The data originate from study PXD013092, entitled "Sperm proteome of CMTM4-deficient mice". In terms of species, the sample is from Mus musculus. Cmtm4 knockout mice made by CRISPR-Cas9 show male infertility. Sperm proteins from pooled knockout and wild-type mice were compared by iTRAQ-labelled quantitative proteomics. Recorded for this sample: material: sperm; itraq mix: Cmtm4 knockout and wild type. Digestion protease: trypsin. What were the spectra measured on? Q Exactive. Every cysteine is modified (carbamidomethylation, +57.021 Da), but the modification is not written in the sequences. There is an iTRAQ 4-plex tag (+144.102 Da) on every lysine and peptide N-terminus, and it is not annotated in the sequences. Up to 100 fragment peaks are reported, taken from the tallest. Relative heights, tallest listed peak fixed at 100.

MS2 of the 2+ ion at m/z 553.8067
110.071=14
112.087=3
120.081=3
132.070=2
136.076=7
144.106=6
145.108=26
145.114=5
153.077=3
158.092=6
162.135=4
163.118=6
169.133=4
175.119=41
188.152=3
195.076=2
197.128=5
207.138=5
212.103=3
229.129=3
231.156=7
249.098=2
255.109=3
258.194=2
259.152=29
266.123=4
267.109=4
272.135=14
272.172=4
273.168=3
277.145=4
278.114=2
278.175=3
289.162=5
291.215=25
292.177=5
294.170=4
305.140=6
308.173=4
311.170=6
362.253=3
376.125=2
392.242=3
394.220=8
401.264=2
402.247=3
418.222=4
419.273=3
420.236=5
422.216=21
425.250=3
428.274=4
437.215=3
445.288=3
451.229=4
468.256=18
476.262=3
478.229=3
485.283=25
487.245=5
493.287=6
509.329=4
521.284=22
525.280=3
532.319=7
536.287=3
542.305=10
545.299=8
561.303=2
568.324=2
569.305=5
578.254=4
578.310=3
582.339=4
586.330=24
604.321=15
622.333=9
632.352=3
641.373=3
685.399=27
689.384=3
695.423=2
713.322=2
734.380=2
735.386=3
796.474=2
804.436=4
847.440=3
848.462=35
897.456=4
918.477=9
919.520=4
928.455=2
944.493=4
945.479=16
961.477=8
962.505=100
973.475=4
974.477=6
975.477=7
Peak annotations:
112.087  imm. R-NH3
136.076  imm. Y
145.108  intact tag
158.092  y1-NH3
169.133  int PV-CO
175.119  y1
197.128  int PV
231.156  a1
259.152  b1
272.135  y2-NH3
289.162  y2
311.170  int PVN
394.220  a2
422.216  b2
468.256  y4-NH3
485.283  y4
493.287  a3
521.284  b3
545.299  precursor-NH3 2+
568.324  y5-H2O
569.305  y5-NH3
586.330  y5
604.321  b4-H2O
622.333  b4
685.399  y6
848.462  y7
Best candidate: NYVTPVNR (0.99)
Formula: C46[13C]3H79N14[15N]O14
Monoisotopic mass: 1105.6002 Da
Mass error: -1.2 ppm
Explained intensity: 48%
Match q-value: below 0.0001
Order not shown by the fragments: P5-V6